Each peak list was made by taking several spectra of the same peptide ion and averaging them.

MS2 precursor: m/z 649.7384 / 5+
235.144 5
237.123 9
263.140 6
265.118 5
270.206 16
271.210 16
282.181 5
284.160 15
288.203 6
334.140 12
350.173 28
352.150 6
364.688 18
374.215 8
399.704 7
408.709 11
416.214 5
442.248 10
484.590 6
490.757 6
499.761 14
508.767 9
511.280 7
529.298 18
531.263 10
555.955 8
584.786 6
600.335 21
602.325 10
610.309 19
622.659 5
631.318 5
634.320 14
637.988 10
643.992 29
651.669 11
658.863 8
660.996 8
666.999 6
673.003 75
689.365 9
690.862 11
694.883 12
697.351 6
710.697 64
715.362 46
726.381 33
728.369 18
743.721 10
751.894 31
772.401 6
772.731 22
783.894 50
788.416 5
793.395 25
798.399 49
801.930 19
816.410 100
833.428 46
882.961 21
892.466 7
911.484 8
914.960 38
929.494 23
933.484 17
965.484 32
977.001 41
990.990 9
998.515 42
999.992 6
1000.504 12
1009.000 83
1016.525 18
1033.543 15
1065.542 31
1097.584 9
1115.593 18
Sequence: KGETLADTISVISTYVDAIVM[Oxidation]RHPQEGAAR [0.99]
PTMs: oxidation on M21; Molecular formula: C139H230N40O47S; Theoretical neutral mass: 3243.6558 Da; Taxon: Escherichia coli
Peaks accounted for: 235.144 [int YV-CO]; 237.123 [int TY-CO]; 263.140 [int YV]; 265.118 [int TY]; 334.140 [int STY-H2O]; 352.150 [int STY]; 364.688 [y7++]; 374.215 [y4+]; 399.704 [b8-H2O++]; 408.709 [b8++]; 416.214 [b4+]; 484.590 [y13+++]; 499.761 [b10-H2O++]; 508.767 [b10++]; 529.298 [b5+]; 555.955 [y15+++]; 584.786 [y10++]; 600.335 [b6+]; 602.325 [y11-CH4SO++]; 610.309 [y16+++]; 631.318 [y6+]; 634.320 [y11++]; 643.992 [y17+++]; 658.863 [y12-CH4SO++]; 673.003 [y18+++]; 690.862 [y12++]; 697.351 [b7-H2O+]; 710.697 [y19+++]; 715.362 [b7+]; 726.381 [y13++]; 728.369 [y7+]; 743.721 [y20+++]; 751.894 [y14-CH4SO++]; 772.731 [y21+++]; 783.894 [y14++]; 788.416 [a8+]; 798.399 [b8-H2O+]; 816.410 [b8+]; 833.428 [y15++]; 882.961 [y16-CH4SO++]; 911.484 [b9-H2O+]; 914.960 [y16++]; 929.494 [b9+]; 933.484 [y17-CH4SO++]; 965.484 [y17++]; 977.001 [y18-CH4SO++]; 998.515 [b10-H2O+]; 999.992 [y18-H2O++]; 1000.504 [b28+++]; 1009.000 [y18++]; 1016.525 [b10+]; 1033.543 [y19-CH4SO++]; 1065.542 [y19++]; 1097.584 [b11-H2O+]; 1115.593 [b11+]

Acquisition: This sample is of Escherichia coli origin. Dissociation method: HCD.